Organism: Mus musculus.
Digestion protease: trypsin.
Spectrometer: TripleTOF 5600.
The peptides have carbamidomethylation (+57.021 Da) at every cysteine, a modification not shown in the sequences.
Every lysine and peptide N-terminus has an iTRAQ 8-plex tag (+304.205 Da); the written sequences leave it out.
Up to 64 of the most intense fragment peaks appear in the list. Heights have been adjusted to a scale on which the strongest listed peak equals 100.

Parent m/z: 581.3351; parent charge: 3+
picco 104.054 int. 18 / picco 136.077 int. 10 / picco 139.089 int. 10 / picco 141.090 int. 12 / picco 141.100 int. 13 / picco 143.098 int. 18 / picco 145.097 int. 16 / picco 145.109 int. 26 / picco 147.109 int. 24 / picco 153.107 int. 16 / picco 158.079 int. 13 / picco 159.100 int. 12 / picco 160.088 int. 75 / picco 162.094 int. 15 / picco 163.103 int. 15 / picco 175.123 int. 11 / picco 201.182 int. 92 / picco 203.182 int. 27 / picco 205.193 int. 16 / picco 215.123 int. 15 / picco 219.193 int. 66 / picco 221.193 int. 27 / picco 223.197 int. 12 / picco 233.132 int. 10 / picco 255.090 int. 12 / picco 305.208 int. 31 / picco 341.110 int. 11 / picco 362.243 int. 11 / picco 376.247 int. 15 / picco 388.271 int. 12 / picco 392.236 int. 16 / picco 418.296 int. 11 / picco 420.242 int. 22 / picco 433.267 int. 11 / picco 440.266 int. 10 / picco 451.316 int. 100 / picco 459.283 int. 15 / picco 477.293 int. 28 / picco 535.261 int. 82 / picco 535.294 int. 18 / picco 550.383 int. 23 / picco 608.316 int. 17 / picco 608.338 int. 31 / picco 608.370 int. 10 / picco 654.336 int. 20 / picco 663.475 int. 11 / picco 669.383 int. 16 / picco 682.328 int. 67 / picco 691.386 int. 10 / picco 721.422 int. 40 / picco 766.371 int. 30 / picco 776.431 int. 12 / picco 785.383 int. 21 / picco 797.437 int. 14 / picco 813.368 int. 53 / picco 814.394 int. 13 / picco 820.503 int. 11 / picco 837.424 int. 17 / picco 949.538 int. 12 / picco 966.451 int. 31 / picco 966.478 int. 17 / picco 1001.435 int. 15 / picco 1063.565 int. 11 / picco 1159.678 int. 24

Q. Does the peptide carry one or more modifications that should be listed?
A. The answer is no.

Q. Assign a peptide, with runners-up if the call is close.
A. ATMLVENVEK (confidence 0.98)

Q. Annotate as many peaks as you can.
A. {"451.32": "y1", "376.25": "b1", "477.29": "b2", "608.34": "b3", "721.42": "b4", "820.50": "b5", "949.54": "b6", "1063.57": "b7", "776.43": "y4-NH3", "459.28": "b2-H2O", "104.05": "imm. M"}

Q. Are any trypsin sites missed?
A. The peptide contains none.